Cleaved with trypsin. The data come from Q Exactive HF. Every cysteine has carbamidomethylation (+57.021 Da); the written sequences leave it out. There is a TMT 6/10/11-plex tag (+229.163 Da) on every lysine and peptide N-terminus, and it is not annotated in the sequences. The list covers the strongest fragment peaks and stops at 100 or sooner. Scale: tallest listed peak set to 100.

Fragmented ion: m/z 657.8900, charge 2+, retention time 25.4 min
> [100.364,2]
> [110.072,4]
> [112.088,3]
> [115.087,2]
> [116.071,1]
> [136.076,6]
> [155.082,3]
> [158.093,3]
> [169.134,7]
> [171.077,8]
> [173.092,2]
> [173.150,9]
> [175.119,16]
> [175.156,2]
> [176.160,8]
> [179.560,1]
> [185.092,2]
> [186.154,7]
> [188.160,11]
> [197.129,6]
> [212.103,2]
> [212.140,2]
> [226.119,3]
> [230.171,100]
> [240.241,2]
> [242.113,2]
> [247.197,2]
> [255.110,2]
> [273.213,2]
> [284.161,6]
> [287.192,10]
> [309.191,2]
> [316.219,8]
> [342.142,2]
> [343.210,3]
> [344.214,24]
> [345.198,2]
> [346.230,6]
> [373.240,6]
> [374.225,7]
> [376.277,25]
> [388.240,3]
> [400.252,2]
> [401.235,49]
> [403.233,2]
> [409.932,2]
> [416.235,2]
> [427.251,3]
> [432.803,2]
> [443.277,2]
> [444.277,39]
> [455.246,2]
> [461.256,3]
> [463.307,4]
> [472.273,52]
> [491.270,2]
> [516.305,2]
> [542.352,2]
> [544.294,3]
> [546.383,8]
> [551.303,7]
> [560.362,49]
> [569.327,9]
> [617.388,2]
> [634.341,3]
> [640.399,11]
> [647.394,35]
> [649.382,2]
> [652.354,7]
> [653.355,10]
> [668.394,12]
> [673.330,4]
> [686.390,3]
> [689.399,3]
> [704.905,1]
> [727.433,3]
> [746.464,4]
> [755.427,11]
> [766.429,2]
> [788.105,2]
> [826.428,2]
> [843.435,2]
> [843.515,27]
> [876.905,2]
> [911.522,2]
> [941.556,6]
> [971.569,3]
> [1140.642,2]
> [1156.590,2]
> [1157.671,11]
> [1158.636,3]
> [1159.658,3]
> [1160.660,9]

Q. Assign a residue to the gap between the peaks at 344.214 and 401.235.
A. With a residue mass of 57.021, glycine (G) matches the gap of 57.021.

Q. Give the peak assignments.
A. 376.277 y(1)+ +K, 463.307 y(2)+ +S, 560.362 y(3)+ +P, 647.394 y(4)+ +S, 746.464 y(5)+ +V, 843.515 y(6)+ +P, 971.569 y(8)+ +GA, 344.214 b(1)+ +N, 401.235 b(2)+ +G, 472.273 b(3)+ +A, 569.327 b(4)+ +P, 668.394 b(5)+ +V, 755.427 b(6)+ +S, 542.352 y(3)-H2O+, 455.246 b(3)-NH3+, 316.219 a(1)+, 373.240 a(2)+, 444.277 a(3)+, 640.399 a(5)+, 727.433 a(6)+, 649.382 parent-NH3++, 169.134 int(PV-CO), 185.092 int(SP), 197.129 int(PV), 226.119 int(GAP), 284.161 int(PVS), 230.171 intact tag

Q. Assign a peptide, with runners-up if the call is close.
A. NGAPVSPSK (0.90)

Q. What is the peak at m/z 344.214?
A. m/z 344.214 is assigned as b(1)+, that is, the first residue (N), charge 1+.

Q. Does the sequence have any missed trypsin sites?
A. No, none.

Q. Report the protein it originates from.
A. Myomesin-1 (Myom1, Q62234), residues 426 to 434.

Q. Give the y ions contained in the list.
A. y1, y2, y3, y4, y5, y6 and y8.